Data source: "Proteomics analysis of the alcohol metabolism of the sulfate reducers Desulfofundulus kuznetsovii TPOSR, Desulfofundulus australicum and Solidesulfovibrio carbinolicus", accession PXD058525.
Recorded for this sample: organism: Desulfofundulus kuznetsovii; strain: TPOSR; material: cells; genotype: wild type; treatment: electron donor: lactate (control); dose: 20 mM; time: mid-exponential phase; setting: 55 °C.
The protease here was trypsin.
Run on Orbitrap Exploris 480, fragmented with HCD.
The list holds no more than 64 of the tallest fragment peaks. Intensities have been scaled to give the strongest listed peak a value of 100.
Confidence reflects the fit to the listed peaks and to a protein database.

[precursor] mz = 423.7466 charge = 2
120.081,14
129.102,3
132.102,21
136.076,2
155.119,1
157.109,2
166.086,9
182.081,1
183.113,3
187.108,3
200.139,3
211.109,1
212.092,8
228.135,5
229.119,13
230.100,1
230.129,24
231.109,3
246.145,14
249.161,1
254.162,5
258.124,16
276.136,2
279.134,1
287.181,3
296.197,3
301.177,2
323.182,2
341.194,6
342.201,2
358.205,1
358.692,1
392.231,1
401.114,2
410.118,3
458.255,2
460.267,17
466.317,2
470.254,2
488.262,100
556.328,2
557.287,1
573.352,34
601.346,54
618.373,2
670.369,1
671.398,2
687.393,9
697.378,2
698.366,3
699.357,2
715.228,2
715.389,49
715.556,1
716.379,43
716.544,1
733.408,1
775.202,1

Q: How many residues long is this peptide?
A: It has 7 residues.

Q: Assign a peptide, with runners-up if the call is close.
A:
#1 RPSFINL, 98%

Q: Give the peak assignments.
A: F immonium at 120.081 | y1 at 132.102 | y2-H2O at 228.135 | y2-NH3 at 229.119 | y2 at 246.145 | b2 at 254.162 | b5++ at 301.177 | b3-H2O at 323.182 | b3 at 341.194 | y3-NH3 at 342.201 | a4 at 460.267 | b4-H2O at 470.254 | b4 at 488.262 | a5 at 573.352 | b5 at 601.346 | a6 at 687.393 | b6-H2O at 697.378 | b6-NH3 at 698.366 | b6 at 715.389

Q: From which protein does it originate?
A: NADH-quinone oxidoreductase subunit D (nuoD, A0A1M5CFX3, Desulfofundulus australicus), residues 327 to 333; number of other genes with the same peptide: 2.

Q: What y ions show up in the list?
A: y1 and y2.

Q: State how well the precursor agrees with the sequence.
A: With a calculated m/z of 423.7452, the error comes to +3.2 ppm.

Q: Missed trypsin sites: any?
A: No missed cleavages.